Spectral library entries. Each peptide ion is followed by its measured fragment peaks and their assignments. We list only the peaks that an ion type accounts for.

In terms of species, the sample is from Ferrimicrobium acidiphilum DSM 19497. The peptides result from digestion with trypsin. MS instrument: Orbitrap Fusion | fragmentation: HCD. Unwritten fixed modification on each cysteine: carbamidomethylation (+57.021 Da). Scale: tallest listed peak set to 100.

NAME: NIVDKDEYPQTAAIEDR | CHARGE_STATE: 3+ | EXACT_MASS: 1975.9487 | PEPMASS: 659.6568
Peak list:
200.140[100] = a2,
775.401[90] = y7,
875.927[88] = y15^2+ isotope,
603.313[72] = y5,
977.464[70] = b8,
875.425[62] = y15^2+,
1000.513[61] = y9,
674.352[59] = y6,
500.760[52] = y9^2+,
228.135[35] = b2,
866.920[28] = y15-NH3^2+,
532.276[25] = y4,
903.457[25] = y8,
814.400[24] = b7,
492.250[23] = y9-NH3^2+,
491.755[23] = y9-H2O^2+,
226.119[21] = PQ internal,
826.396[19] = y14^2+ isotope,
866.421[17] = y15-H2O^2+,
983.493[16] = y9-NH3,
825.891[13] = y14^2+,
419.190[12] = y3,
290.146[11] = y2,
175.119[11] = y1,
886.430[11] = y8-NH3,
1163.583[10] = y10,
768.877[10] = y13^2+ isotope,
536.238[10] = KDEY internal,
309.157[9] = PQT-H2O internal,
982.503[9] = y9-H2O,
327.205[9] = b3,
816.884[8] = y14-H2O^2+,
768.373[8] = y13^2+,
327.166[7] = PQT internal,
949.469[7] = a8,
1292.618[7] = y11,
1202.585[6] = b10,
653.994[6] = parent-NH3^3+
$$$$
Confidence in the match: 0.99

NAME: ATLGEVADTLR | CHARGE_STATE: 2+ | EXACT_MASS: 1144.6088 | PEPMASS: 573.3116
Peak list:
860.449[100] = y8,
674.385[37] = y6,
575.316[36] = y5,
973.532[32] = y9,
803.428[21] = y7,
268.165[11] = b3-H2O,
504.278[10] = y4,
389.251[10] = y3,
173.092[9] = b2,
145.097[8] = a2,
300.156[8] = LGE internal,
187.144[6] = TL-CO internal,
175.119[4] = y1,
171.112[4] = LG internal,
487.265[3] = y9^2+,
454.229[3] = b5-H2O,
215.139[3] = TL internal,
155.081[3] = b2-H2O,
842.444[3] = y8-H2O,
343.198[3] = b4,
272.160[3] = TLG internal,
785.418[3] = y7-H2O,
564.306[2] = parent-H2O^2+,
472.242[2] = b5,
399.223[2] = LGEV internal,
187.071[2] = GE internal,
286.139[2] = GEV internal,
553.300[2] = b6-H2O,
288.204[2] = y2,
282.145[2] = LGE-H2O internal,
143.117[1] = LG-CO internal,
564.800[1] = parent-NH3^2+,
401.205[1] = TLGE internal,
197.128[1] = TL-H2O internal
$$$$
Confidence in the match: 0.99

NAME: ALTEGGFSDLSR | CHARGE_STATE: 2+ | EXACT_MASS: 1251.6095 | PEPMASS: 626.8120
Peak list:
838.407[100] = y8,
1068.497[52] = y10,
967.449[39] = y9,
157.134[23] = a2,
781.387[22] = y7,
185.129[20] = b2,
577.296[17] = y5,
203.103[12] = TE-CO internal,
231.098[11] = TE internal,
724.364[11] = y6,
375.236[9] = y3,
525.748[9] = y10-H2O^2+,
286.177[8] = b3,
617.810[8] = parent-H2O^2+,
490.265[7] = y4,
268.166[7] = b3-H2O,
949.441[6] = y9-H2O,
397.209[5] = b4-H2O,
534.755[5] = y10^2+,
213.088[4] = TE-H2O internal,
262.151[4] = y2,
582.290[3] = y11-H2O^2+,
288.120[3] = TEG internal,
1050.496[2] = y10-H2O,
454.234[2] = b5-H2O,
1078.498[2] = b11,
175.119[2] = y1,
270.110[2] = TEG-H2O internal,
244.094[2] = EGG internal,
215.139[2] = LT internal,
120.081[1] = F immonium,
820.398[1] = y8-H2O,
484.231[1] = y9^2+,
197.129[1] = LT-H2O internal
$$$$
Confidence in the match: 0.99